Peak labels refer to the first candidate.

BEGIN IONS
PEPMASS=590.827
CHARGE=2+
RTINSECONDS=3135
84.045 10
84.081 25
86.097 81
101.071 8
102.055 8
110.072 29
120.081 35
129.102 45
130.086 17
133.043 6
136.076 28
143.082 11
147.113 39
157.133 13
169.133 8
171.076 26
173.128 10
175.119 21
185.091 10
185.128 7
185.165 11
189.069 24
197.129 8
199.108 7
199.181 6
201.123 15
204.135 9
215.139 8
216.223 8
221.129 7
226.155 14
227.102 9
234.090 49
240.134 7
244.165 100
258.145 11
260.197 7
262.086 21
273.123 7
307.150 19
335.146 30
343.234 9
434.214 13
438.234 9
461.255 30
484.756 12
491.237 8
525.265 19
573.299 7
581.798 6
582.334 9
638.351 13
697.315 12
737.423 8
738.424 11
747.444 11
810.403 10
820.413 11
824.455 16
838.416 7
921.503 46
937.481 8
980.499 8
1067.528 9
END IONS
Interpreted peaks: 147.113 y_1, 244.165 y_2, 343.234 y_3, 747.444 y_7, 335.146 b_3, 434.214 b_4, 491.237 b_5, 838.416 b_8, 937.481 b_9, 129.102 y_1-H2O, 130.086 y_1-NH3, 226.155 y_2-H2O, 820.413 b_8-H2O, 307.150 a_3, 240.134 int GIS-H2O, 258.145 int GIS, 84.081 imm K-NH3, 86.097 imm L/I, 110.072 imm H, 120.081 imm F
Top candidate: (+26.02)-NGHVGISFVPK - 80%

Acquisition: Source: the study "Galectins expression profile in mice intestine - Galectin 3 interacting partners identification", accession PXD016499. Biological source: Mus musculus. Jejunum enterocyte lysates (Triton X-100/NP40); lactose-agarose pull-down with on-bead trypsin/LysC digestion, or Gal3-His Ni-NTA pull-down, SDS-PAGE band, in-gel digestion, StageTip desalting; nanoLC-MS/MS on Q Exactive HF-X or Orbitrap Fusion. Sample details: strain: C57BL/6; material: jejunum enterocytes. For digestion, trypsin was used. Fragmented using HCD.